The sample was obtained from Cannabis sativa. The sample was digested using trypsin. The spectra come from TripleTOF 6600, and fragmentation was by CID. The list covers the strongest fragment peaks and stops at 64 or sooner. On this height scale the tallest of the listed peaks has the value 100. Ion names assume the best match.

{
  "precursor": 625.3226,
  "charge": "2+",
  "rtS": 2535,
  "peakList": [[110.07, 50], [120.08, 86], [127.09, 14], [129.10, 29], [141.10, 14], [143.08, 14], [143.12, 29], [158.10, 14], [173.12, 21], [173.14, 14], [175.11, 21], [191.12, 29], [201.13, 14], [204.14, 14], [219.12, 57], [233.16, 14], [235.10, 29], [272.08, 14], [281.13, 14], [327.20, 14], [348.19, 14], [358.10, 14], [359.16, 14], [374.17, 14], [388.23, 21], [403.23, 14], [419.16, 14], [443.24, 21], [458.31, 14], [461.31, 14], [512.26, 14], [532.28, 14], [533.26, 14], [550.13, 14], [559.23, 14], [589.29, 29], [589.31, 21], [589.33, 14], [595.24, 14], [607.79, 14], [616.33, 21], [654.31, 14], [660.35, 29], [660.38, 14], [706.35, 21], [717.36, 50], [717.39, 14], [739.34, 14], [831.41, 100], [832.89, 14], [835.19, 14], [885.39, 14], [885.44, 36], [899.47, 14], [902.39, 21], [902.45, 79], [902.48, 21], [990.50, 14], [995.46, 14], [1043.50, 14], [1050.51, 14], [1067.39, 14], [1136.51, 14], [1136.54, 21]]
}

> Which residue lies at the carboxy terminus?
That is arginine (R).

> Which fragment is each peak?
120.08 imm(F) | 158.10 y1-NH3 | 173.12 a2 | 175.11 y1 | 201.13 b2 | 348.19 b3 | 403.23 y3 | 533.26 b5 | 589.31 y4 | 616.33 precursor-H2O^2 | 660.35 y5 | 717.36 y6 | 831.41 y7 | 885.44 y8-NH3 | 902.45 y8 | 1136.54 y10

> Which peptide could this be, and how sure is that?
1) LSFANGAWVER	0.99

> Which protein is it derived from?
Serpin domain-containing protein (A0A803NMN4), residues 92 to 102 (shared; other genes: 1).

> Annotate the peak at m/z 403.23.
The peak at m/z 403.23 is assigned to y3, which represents the last 3 residues (VER), charge 1+.

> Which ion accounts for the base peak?
It is y7 at m/z 831.41: the last 7 residues (NGAWVER), charge 1+.